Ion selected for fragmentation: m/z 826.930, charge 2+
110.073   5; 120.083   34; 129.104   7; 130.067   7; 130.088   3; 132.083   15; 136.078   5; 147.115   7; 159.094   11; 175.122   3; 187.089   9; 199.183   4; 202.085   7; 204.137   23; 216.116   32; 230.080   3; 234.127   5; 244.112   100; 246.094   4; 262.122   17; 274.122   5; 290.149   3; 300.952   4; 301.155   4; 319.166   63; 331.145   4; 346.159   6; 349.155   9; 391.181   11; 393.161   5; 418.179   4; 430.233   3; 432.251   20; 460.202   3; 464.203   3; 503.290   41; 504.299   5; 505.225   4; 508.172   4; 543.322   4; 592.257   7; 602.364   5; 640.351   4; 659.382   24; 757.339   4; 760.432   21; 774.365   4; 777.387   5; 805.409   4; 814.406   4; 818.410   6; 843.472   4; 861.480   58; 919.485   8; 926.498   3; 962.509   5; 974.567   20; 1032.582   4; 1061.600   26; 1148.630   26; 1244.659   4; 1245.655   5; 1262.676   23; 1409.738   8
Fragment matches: y(1) +K 147.115, y(2) +G 204.137, y(3) +N[+0.9840] 319.166, y(4) +I 432.251, y(5) +A 503.290, y(6) +V 602.364, y(7) +G 659.382, y(8) +T 760.432, y(9) +T 861.480, y(10) +I 974.567, y(11) +S 1061.600, y(12) +S 1148.630, y(13) +N 1262.676, y(14) +F 1409.738, b(2) +GW 244.112, b(3) +F 391.181, b(4) +N 505.225, b(5) +S 592.257, y(1)-H2O 129.104, y(1)-NH3 130.088, y(3)-H2O 301.155, y(9)-H2O 843.472, y(13)-H2O 1244.659, y(13)-NH3 1245.655, b(7)-H2O 774.365, a(2) 216.116, p-NH3++ 818.410, int(NS) 202.085, int(FN-CO) 234.127, int(FN) 262.122, int(FNS-H2O) 331.145, int(FNS) 349.155, imm(F) 120.083, imm(W) 159.094
Possible sequences:
#1 GWFNSSITTGVAIN[+0.9840]GK - 0.99
Mods: deamidation on N14
Elemental formula: C74H113N19O24
Calculated mass: 1651.8206 Da
Protein match: Isoleucine--tRNA ligase (ileS, A0A1D2JR27)
Observed mass: 1651.845 Da
Order not fixed by the main ion series: G1-W2

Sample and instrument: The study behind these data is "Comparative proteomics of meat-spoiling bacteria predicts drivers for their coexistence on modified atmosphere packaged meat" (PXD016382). Conditions of this sample: material: bacterial cells; medium: meat simulation medium; time: exponential growth phase. Digestion of the proteins employed trypsin. Spectra were recorded on Q Exactive HF-X using HCD fragmentation.